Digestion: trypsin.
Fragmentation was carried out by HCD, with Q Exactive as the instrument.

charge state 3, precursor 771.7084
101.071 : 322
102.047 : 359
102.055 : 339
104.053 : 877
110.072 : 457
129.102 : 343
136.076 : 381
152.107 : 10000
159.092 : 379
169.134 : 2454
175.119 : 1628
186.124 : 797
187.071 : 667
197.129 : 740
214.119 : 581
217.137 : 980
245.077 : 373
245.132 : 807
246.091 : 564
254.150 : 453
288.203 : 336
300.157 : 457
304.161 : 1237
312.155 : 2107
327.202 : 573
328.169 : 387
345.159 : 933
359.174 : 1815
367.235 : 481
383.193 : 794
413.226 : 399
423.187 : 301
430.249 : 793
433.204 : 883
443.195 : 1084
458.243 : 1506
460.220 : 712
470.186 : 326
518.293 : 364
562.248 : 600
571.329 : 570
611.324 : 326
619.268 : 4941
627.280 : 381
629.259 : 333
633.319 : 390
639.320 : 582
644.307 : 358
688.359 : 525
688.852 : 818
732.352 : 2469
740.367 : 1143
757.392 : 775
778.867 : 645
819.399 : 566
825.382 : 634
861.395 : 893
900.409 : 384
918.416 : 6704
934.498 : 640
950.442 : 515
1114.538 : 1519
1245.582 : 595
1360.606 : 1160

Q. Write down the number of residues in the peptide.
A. It contains 20 residues.

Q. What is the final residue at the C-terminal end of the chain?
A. Arginine, R.

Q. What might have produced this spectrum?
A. IMNVLGEPVDMK[Crotonyl]GEIGEEER, 99%

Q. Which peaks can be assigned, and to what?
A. 102.055 [Imm-E], 104.053 [Imm-M], 169.134 [int PV-28], 175.119 [y1], 186.124 [int NV-28], 187.071 [int GE], 197.129 [int PV], 214.119 [int NV], 217.137 [a2], 245.132 [b2], 246.091 [int MN], 254.150 [int K[Crotonyl]G], 300.157 [int LGE], 304.161 [y2], 312.155 [int PVD], 327.202 [int NVL], 328.169 [int MK[Crotonyl]], 345.159 [int MNV], 359.174 [b3], 383.193 [int K[Crotonyl]GE], 430.249 [a4], 433.204 [y3], 443.195 [int DMK[Crotonyl]], 458.243 [b4], 562.248 [y4], 571.329 [b5], 611.324 [b6-17], 619.268 [y5], 639.320 [int PVDMK[Crotonyl]], 732.352 [y6], 740.367 [b7-17], 757.392 [b7], 778.867 [y13(2+)], 861.395 [y7], 900.409 [y8-18], 918.416 [y8], 1114.538 [y9], 1245.582 [y10], 1360.606 [y11]

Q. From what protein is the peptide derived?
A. ATP synthase subunit beta (atpD, P0ABB6), residues 88 to 107.

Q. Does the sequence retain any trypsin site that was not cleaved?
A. Count: 0.

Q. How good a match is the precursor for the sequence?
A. Since the calculated m/z is 771.7082, the error works out to +0.2 ppm.

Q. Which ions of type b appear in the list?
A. b2, b3, b4, b5 and b7.